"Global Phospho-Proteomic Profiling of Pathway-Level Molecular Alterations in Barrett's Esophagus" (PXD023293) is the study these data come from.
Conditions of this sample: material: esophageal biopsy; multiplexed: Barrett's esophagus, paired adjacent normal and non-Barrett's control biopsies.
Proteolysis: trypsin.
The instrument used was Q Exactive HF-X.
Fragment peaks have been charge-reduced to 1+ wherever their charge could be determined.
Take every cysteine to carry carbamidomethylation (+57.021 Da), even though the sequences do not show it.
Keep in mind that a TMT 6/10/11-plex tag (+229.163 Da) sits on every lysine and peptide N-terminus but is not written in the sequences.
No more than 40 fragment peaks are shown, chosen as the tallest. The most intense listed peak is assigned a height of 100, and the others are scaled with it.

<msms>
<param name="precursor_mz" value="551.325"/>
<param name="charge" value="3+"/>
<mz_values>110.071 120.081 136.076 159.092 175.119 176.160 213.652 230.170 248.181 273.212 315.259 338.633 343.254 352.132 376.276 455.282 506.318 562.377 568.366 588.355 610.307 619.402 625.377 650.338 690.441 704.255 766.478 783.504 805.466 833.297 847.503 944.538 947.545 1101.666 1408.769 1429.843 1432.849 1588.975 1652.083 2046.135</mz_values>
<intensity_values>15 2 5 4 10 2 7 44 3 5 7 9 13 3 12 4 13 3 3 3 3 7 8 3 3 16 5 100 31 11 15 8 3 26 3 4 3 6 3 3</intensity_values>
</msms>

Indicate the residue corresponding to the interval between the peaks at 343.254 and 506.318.
Delta = 163.064; match: tyrosine (Y) (residue mass 163.063).

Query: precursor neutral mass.
The value is 1650.953 Da, the product of (m/z − 1.00728) and 3.

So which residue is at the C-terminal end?
R = arginine.

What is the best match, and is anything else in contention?
1. LYLADPM[Oxidation]KAR (prob. 99%)

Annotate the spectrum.
136.076  imm(Y)
175.119  y1
230.170  whole tag
315.259  a1
343.254  b1
506.318  b2
619.402  b3
690.441  b4
783.504  y5-CH4SO
805.466  b5
847.503  y5

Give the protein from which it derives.
Signal recognition particle 9 kDa protein (SRP9, P49458), residues 17 to 26.